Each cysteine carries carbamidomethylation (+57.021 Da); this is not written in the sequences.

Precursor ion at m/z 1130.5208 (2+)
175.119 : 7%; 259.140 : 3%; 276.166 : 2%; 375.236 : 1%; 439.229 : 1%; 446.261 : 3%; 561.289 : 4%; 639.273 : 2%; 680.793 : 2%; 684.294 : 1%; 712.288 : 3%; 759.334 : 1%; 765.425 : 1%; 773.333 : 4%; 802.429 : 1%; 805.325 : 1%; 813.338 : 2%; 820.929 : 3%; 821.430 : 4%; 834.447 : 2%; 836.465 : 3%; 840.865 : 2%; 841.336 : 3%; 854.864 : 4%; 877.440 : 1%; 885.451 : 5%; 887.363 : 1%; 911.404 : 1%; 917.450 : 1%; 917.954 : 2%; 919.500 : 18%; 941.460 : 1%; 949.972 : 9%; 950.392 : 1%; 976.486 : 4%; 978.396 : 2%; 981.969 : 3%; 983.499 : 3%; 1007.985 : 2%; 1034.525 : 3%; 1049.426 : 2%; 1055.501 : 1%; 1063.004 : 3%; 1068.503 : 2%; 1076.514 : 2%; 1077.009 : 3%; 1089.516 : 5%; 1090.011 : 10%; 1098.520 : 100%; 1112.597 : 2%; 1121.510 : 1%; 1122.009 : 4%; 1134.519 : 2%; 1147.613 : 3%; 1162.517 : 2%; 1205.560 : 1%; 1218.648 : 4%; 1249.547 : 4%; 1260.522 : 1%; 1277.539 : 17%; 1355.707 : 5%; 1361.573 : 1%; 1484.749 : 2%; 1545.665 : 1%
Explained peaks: 175.119 y1, 259.140 y2-NH3, 276.166 y2, 375.236 y3, 639.273 b11++, 684.294 a6, 712.288 b6, 765.425 y6, 805.325 b14++, 813.338 a7, 836.465 y7, 841.336 b7, 885.451 y15-CH4SO++, 917.450 y15++, 917.954 y15++ isotope, 919.500 y8-CH4SO, 949.972 y16-CH4SO++, 950.392 a8, 978.396 b8, 981.969 y16++, 983.499 y8, 1034.525 y9-CH4SO, 1049.426 b9, 1098.520 y9, 1121.510 precursor-H2O++, 1122.009 precursor-NH3++, 1134.519 a10, 1147.613 y10-CH4SO, 1162.517 b10, 1218.648 y11-CH4SO, 1249.547 a11, 1260.522 b11-NH3, 1277.539 b11, 1355.707 y12-CH4SO, 1484.749 y13-CH4SO, 1545.665 b14-CH4SO
Leading candidate: [-17.0265]-QADEEREHALDM[+15.9949]ANYLVTR
How sure: 99%
Modified residues: cyclisation to pyroglutamate on the N-terminus and oxidation on M12 | Elemental formula: C94H146N28O35S | Calculated monoisotopic mass: 2259.0226 Da | Mass error: +2.0 ppm | Matched intensity: 75% | Bond coverage: 14 of 18 | Observed mass: 2259.027 Da

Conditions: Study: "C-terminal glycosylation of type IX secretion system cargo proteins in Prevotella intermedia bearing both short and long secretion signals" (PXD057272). The biological material was derived from Prevotella intermedia ATCC 25611 = DSM 20706. The sample: strain: ATCC 25611; medium: brain-heart infusion and tryptic soy broth with hemin, vitamin K and cysteine; time: 24 h growth. Protease used: trypsin. The data come from Orbitrap Fusion Lumos.